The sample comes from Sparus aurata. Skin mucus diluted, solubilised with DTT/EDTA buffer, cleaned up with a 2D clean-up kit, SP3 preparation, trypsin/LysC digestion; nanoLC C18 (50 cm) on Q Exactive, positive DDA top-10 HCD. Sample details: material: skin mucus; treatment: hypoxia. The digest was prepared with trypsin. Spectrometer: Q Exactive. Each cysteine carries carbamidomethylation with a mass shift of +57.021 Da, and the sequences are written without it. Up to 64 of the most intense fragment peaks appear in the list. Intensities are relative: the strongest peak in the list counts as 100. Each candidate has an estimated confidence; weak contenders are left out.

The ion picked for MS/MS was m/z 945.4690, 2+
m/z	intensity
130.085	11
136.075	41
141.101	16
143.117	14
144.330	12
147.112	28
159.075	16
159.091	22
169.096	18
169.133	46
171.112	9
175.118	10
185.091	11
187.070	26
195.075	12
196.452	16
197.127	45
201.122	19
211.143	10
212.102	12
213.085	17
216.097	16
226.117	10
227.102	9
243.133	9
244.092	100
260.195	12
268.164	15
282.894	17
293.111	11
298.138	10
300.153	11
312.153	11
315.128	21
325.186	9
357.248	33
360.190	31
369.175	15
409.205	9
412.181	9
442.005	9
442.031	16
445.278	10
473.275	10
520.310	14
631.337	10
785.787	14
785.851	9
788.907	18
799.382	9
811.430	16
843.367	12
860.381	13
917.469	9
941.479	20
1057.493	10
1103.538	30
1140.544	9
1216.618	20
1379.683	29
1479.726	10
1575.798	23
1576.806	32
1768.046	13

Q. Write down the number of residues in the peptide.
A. Length: 16 residues.

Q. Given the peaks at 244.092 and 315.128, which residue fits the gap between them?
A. Peak-to-peak difference 71.036; matches alanine (A), residue mass 71.037.

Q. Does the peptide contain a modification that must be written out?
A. No, there is none to report.

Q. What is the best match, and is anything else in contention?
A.
* DAGAPVYLYEYQYPLK - very high

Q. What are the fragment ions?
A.
y1 147.112
y2 260.195
y3 357.248
y4 520.310
y6 811.430
y8 1103.538
y9 1216.618
y10 1379.683
y12 1575.798
b2 187.070
b3 244.092
b4 315.128
b5 412.181
y1-NH3 130.085
y5-NH3 631.337
a2 159.075
a3 216.097
int(AP-CO) 141.101
int(AP) 169.096
int(PV-CO) 169.133
int(PV) 197.127
int(PL) 211.143
int(GAP) 226.117
int(APV) 268.164
int(YE) 293.111
int(GAPV) 325.186
int(PVY) 360.190
int(PVYL) 473.275
Y immonium 136.075
y12 iso1 1576.806

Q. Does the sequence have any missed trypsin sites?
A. None present.

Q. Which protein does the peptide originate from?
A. Carboxylesterase type B domain-containing protein (A0A671U4Q1), residues 235 to 250 (shared; other genes: 1).